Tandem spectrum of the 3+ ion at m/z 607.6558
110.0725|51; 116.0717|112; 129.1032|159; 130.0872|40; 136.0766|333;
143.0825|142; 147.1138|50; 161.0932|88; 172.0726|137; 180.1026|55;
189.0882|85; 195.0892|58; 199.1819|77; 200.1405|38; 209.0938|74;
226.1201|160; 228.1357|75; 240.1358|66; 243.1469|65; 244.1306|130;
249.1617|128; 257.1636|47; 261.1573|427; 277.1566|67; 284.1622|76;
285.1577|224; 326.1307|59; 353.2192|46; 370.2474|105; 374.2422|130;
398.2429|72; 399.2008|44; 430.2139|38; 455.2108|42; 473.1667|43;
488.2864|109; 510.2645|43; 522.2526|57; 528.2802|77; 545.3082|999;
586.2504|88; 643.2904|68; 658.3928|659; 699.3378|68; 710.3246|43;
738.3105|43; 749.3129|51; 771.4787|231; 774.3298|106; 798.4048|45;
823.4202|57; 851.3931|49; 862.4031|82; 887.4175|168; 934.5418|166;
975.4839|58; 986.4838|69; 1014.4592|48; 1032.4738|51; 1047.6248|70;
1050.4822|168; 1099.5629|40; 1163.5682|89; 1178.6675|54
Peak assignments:
y1: 147.1138
y2: 261.1573
y3: 374.2422
y4: 488.2864
y5: 545.3082
y6: 658.3928
y7: 771.4787
y8: 934.5418
y9: 1047.6248
y10: 1178.6675
b2: 189.0882
b6: 643.2904
b7: 774.3298
b8: 887.4175
b9: 1050.4822
b10: 1163.5682
y1-H2O: 129.1032
y1-NH3: 130.0872
y2-H2O: 243.1469
y2-NH3: 244.1306
y5-NH3: 528.2802
b3-H2O: 284.1622
b8-CH4SO: 823.4202
b9-CH4SO: 986.4838
b9-H2O: 1032.4738
b10-CH4SO: 1099.5629
a2: 161.0932
GN internal: 172.0726
GH internal: 195.0892
NI-CO internal: 200.1405
NI internal: 228.1357
LY-CO internal: 249.1617
LY internal: 277.1566
LGN internal: 285.1577
GHM internal: 326.1307
LLGN internal: 398.2429
GNIN internal: 399.2008
LM(ox)GH internal: 455.2108
M(ox)GHM internal: 473.1667
imm. H: 110.0725
imm. Y: 136.0766
Sequence: STLM(ox)GHMLYLLGNINK [0.98]
Molecular formula: C80H133N21O23S2; Monoisotopic mass: 1819.9325 Da; Mass error: +7.2 ppm; Intensity explained: 78%; Backbone bonds with an ion: 11 of 15; Taxon: Homo sapiens; Measured neutral mass: 1819.946 Da; Order not shown by the fragments: S1-T2, L3-H6

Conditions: Source species: Homo sapiens. Enzymatic digestion was performed using trypsin. Fragmented by HCD.